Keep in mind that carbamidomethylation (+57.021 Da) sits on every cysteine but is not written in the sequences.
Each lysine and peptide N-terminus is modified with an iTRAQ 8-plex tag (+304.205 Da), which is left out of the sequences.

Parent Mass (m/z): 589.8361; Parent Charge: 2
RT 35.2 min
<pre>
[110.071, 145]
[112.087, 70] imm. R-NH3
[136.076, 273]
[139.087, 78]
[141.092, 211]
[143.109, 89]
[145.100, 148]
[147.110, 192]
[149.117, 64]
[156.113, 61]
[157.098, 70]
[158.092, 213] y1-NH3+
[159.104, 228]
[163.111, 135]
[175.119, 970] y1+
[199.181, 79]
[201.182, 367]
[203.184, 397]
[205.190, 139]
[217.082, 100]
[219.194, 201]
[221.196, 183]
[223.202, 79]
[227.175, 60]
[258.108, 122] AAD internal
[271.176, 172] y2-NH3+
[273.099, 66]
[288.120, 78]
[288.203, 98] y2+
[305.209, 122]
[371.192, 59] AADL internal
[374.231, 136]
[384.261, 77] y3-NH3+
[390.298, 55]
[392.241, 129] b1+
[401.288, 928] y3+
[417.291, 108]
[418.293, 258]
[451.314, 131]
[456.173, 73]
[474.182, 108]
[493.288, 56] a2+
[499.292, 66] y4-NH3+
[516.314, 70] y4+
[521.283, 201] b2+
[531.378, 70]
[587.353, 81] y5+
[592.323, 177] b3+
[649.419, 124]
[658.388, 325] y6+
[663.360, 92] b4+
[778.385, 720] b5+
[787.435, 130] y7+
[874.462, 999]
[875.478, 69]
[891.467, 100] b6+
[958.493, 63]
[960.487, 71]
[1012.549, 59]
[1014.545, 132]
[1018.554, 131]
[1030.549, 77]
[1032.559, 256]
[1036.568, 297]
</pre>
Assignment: SEAADLLR
Posterior probability: 0.99
Also possible: none
Modified residues: only the fixed ones
Theoretical neutral mass: 1177.6610 Da
Intensity explained: 42%
Backbone bonds with an ion: 7 of 7
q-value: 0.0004
Source protein: Polymerase I and transcript release factor (A0A8C2P415)
Protein's organism: Capra hircus

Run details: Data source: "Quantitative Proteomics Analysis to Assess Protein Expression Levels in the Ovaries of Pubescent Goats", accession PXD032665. The specimen is from Capra hircus. Sample details: strain: Anhui white goat; material: ovary; itraq mix: prepubertal and pubertal ovaries. Proteolysis: trypsin. The instrument used was Q Exactive HF.